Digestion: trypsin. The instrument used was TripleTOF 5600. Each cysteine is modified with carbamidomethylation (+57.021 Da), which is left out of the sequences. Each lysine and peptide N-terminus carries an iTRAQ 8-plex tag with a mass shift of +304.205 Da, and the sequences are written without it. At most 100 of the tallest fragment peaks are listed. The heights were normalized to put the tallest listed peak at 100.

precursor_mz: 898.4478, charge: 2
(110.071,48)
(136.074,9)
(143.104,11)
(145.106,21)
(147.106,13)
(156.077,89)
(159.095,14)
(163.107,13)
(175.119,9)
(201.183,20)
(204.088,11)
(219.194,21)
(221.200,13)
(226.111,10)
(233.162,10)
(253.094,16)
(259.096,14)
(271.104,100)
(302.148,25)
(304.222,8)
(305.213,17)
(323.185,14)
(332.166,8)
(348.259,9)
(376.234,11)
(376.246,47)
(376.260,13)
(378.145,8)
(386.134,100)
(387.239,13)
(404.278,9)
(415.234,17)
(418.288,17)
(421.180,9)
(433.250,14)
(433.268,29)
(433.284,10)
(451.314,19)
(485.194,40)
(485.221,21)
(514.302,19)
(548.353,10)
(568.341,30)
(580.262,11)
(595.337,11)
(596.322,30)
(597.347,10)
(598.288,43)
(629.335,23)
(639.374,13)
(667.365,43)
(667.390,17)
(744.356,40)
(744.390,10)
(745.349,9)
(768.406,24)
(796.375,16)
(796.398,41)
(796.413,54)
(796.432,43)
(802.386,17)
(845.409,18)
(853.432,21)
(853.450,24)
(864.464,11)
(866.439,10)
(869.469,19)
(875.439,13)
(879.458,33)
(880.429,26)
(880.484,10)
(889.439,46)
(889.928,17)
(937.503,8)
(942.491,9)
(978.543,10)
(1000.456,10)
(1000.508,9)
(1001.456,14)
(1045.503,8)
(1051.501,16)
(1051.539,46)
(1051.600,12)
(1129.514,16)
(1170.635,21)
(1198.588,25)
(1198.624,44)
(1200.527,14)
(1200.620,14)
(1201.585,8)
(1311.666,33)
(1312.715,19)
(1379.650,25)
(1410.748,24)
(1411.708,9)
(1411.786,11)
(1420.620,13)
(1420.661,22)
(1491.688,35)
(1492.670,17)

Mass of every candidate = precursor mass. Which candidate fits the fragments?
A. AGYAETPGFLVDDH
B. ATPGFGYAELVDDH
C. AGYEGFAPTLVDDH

Candidate A, AGYAETPGFLVDDH. For the b and y ions, the match counts are 18 for A, 10 for B and 13 for C.

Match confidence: 0.99
Fragment matches: 156.077 (y1) | 271.104 (y2) | 386.134 (y3) | 485.194 (y4) | 598.288 (y5) | 745.349 (y6) | 802.386 (y7) | 1000.456 (y9) | 1129.514 (y10) | 1200.527 (y11) | 1420.620 (y13) | 376.246 (b1) | 433.268 (b2) | 596.322 (b3) | 667.365 (b4) | 796.413 (b5) | 1051.539 (b8) | 1198.588 (b9) | 1311.666 (b10) | 1410.748 (b11) | 253.094 (y2-H2O) | 580.262 (y5-H2O) | 879.458 (b6-H2O) | 348.259 (a1) | 568.341 (a3) | 639.374 (a4) | 889.439 (p-H2O^2+) | 889.928 (p-NH3^2+) | 302.148 (int PGF) | 415.234 (int PGFL) | 514.302 (int PGFLV) | 110.071 (imm(H)) | 136.074 (imm(Y)) | 305.213 (tag ion)